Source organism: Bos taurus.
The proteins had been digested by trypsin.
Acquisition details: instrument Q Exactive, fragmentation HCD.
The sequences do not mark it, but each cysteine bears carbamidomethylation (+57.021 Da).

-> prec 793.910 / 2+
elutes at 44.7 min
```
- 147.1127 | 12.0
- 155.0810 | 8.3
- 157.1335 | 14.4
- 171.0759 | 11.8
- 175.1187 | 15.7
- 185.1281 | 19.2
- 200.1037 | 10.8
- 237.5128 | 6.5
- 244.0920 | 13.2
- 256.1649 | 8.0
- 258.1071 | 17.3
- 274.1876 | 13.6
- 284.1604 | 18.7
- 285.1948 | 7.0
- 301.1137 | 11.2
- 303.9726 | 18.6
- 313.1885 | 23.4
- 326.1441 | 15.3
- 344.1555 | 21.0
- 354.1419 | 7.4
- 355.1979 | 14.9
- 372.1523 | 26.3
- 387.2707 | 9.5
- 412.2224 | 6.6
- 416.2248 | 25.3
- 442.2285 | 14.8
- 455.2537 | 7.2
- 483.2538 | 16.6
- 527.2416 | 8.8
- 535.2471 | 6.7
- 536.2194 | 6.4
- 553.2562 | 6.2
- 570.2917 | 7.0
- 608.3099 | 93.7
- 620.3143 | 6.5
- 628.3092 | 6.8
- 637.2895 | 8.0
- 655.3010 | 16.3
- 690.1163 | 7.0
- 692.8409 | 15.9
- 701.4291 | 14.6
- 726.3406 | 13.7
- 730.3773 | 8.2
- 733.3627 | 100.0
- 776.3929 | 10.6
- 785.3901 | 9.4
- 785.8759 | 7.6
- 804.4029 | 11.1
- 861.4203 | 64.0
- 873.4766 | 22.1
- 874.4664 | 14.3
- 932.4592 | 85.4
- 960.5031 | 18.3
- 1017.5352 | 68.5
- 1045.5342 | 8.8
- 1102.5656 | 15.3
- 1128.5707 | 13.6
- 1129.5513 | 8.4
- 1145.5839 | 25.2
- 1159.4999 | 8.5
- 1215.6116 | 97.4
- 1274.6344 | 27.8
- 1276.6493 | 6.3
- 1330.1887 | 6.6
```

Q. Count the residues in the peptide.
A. Peptide length = 15 residues.

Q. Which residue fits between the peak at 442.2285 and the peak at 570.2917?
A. Gap 128.0632: glutamine (Q), residue mass 128.0586.

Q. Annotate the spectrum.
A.
157.1335 a2
175.1187 y1
185.1281 b2
274.1876 y2
285.1948 a3
313.1885 b3
387.2707 y3
442.2285 b4
553.2562 b5-NH3
570.2917 b5
692.8409 y13-H2O^2+
701.4291 y6
785.3901 parent-NH3^2+
873.4766 y8
960.5031 y9
1017.5352 y10
1128.5707 y11-NH3
1145.5839 y11
1274.6344 y12

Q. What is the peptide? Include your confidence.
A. LAQEQGSGDNSLLVR
Chance of being right: 0.99

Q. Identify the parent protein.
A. Vacuolar protein sorting-associated protein 51 homolog (VPS51, A6QQ47), residues 355 to 369.

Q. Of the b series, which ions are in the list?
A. b2, b3, b4 and b5.

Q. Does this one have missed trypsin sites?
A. The peptide contains none.

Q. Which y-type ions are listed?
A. y1, y2, y3, y6, y8, y9, y10, y11 and y12.